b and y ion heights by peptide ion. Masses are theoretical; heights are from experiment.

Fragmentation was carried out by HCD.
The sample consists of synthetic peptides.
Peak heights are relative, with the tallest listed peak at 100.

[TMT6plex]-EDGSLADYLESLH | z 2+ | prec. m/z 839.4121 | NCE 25
156.0768;100 <y1>
269.1608;16 <y2>
356.1928;24 <y3>
474.2397;16 <b2>
485.2354;10 <y4>
598.3195;7 <y5>
618.2932;5 <b4>
731.3773;6 <b5>
761.3828;19 <y6>
802.4144;12 <b6>
917.4413;44 <b7>
1080.5046;28 <b8>
1193.5887;14 <b9>
1204.5845;7 <y11>
1322.6313;21 <b10>
1409.6633;14 <b11>
1522.7474;30 <b12>

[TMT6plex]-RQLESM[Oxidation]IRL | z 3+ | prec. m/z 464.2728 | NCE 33
132.1019;41 <y1>
193.6393;50 <b1^2>
257.6686;50 <b2^2>
288.2030;27 <y2>
314.2106;18 <b3^2>
318.1809;7 <y5^2>
378.7319;100 <b4^2>
386.2713;30 <b1>
401.2871;39 <y3>
422.2479;61 <b5^2>
495.7656;66 <b6^2>
548.3225;7 <y4>
552.3077;18 <b7^2>
635.3545;30 <y5>
764.3971;11 <y6>
877.4811;2 <y7>

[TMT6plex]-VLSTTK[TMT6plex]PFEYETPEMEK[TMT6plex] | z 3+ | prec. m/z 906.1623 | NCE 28
329.2386;30 <b1>
376.2757;27 <y1>
431.7307;7 <y5^2>
442.3227;17 <b2>
505.3183;15 <y2>
544.8576;70 <b6^2>
636.3588;17 <y3>
666.9182;12 <b8^2>
731.4501;69 <b5>
812.9712;23 <b10^2>
862.4542;100 <y5>
877.4925;93 <b11^2>
928.0163;100 <b12^2>
963.5018;25 <y6>
1041.0640;24 <b14^2>
1092.5444;11 <y7>
1094.5660;12 <y14^2>
1138.0820;17 <y15^2>
1194.6240;44 <y16^2>
1255.6078;21 <y8>